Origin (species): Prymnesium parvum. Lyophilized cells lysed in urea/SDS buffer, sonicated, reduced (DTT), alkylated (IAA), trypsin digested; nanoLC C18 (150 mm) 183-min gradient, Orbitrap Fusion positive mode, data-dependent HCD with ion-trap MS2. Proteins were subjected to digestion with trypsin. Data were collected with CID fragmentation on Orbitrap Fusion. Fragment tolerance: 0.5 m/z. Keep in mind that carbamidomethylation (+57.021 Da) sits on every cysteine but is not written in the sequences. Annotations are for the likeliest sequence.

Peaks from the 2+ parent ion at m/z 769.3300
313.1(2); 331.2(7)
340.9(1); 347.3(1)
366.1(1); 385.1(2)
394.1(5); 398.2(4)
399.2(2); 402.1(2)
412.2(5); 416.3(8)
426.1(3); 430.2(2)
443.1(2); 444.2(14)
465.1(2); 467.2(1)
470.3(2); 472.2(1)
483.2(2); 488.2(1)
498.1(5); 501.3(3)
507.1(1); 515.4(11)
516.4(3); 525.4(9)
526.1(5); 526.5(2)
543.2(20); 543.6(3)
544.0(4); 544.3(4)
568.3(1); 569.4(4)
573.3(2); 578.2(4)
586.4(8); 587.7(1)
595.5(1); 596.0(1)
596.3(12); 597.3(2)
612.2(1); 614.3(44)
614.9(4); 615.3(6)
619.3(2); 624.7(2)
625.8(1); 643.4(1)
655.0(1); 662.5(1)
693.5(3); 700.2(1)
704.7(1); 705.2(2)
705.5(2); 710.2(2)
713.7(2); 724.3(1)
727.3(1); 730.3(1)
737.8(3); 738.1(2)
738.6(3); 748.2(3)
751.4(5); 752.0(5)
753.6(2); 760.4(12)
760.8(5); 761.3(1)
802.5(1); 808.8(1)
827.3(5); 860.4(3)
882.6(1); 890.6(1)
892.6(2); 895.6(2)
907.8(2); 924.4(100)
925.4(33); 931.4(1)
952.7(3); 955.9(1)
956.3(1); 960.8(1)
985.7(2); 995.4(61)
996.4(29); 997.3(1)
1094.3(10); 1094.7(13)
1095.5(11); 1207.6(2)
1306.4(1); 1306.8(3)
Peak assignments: 331.2 is b(4) | 416.3 is a(5) | 426.1 is b(5)-H2O | 444.2 is b(5) | 515.4 is a(6) | 525.4 is b(6)-H2O | 543.2 is b(6) | 586.4 is a(7) | 596.3 is b(7)-H2O | 597.3 is b(7)-H2O iso1 | 614.3 is b(7) | 760.4 is precursor-H2O 2+ | 827.3 is y(7) | 924.4 is y(8) | 925.4 is y(8) iso1 | 995.4 is y(9) | 996.4 is y(9) iso1 | 1094.3 is y(10)
Peptide matches:
#1 AGSDIVAPSDMM[Oxidation]DGR | 50%
#2 AGSDIVAPSDM[Oxidation]MDGR | 50%
Same sequence; the site is what is uncertain.
Species: Prymnesium parvum